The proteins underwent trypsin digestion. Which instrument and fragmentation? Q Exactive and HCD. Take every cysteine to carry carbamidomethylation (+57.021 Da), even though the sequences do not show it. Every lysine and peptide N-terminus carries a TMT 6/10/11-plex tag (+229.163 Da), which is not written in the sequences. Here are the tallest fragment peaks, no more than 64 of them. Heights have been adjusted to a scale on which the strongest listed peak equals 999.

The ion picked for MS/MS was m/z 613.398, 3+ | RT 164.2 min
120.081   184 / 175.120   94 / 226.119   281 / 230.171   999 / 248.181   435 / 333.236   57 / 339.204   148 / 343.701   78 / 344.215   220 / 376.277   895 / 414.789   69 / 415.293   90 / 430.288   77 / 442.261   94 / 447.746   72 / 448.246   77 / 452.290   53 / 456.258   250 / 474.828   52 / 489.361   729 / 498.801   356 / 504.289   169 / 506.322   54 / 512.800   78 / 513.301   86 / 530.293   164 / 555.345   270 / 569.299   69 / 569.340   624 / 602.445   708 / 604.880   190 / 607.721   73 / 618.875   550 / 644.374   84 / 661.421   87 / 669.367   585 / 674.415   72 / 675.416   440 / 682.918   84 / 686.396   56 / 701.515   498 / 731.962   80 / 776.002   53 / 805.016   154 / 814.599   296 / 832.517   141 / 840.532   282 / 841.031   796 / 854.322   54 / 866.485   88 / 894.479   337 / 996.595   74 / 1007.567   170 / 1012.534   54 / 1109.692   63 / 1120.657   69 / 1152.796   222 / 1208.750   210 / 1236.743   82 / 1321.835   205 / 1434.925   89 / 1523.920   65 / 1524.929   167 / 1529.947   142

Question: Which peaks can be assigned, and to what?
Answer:
- 376.277: y1+ +K
- 489.361: y2+ +L
- 602.445: y3+ +L
- 701.515: y4+ +V
- 814.599: y5+ +L
- 1152.796: y8+ +PQL
- 344.215: b1+ +N
- 530.293: b2+ +W
- 686.396: b3+ +R
- 343.701: b3++
- 456.258: b5++ +PQ
- 512.800: b6++ +L
- 569.340: b7++ +L
- 1236.743: b8+ +V
- 618.875: b8++
- 675.416: b9++ +L
- 731.962: b10++ +L
- 669.367: b3-NH3+
- 894.479: b5-NH3+
- 447.746: b5-NH3++
- 1007.567: b6-NH3+
- 504.289: b6-NH3++
- 1120.657: b7-NH3+
- 1208.750: a8+
- 607.721: parent-NH3+++
- 226.119: int PQ
- 339.204: int PQL
- 452.290: int PQLL
- 230.171: intact tag
- 448.246: b5-NH3++ 13C
- 513.301: b6++ 13C

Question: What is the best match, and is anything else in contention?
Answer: NWRPQLLVLLK [near certain, 99%]

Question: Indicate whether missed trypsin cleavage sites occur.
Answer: There are none.

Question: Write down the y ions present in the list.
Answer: y1, y2, y3, y4, y5 and y8.